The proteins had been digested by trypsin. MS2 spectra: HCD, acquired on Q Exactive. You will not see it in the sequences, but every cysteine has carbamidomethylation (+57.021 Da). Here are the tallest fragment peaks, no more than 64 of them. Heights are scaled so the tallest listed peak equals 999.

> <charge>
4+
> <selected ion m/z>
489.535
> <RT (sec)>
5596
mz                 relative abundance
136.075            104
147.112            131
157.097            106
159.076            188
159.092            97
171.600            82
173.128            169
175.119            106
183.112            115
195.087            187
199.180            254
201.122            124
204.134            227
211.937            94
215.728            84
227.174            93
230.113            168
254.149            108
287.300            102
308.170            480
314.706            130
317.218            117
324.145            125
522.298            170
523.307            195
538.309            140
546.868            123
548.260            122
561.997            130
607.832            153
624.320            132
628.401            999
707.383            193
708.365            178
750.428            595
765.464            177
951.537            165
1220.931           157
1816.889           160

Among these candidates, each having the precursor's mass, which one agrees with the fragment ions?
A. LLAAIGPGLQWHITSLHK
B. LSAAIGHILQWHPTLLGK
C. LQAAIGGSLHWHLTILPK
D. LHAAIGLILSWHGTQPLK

The answer is B.

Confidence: 0.99
Ion assignments: 147.112: y1; 204.134: y2; 317.218: y3; 628.401: y6; 314.706: y6++; 765.464: y7; 951.537: y8; 750.428: y13++; 538.309: y14+++; 561.997: y15+++; 201.122: b2; 183.112: b2-H2O; 254.149: b3-H2O; 173.128: a2; 159.076: SA internal; 195.087: GH internal; 199.180: IL-CO internal; 227.174: IL internal; 230.113: SAA internal; 308.170: IGH internal; 324.145: WH internal; 159.092: Imm-W